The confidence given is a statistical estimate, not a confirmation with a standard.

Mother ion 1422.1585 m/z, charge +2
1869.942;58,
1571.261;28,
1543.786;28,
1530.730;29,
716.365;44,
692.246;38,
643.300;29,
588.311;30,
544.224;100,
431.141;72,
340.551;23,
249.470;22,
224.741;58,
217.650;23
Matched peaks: 588.311 y_5; 716.365 y_6; 1530.730 y_13; 431.141 b_4; 544.224 b_5; 643.300 b_6
Rank 1: C[Pyro-carbamidomethyl]VGMLVDGC[Carbamidomethyl]PAGLQLSEEDIQGQLDR
Confidence in the match: 35%
Also possible: none close

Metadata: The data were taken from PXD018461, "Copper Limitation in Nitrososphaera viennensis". Source species: Nitrososphaera viennensis EN76. Protease for the digest: trypsin. Data acquired on Q Exactive Plus. Charge deconvolution was applied to those fragments whose charge was readable.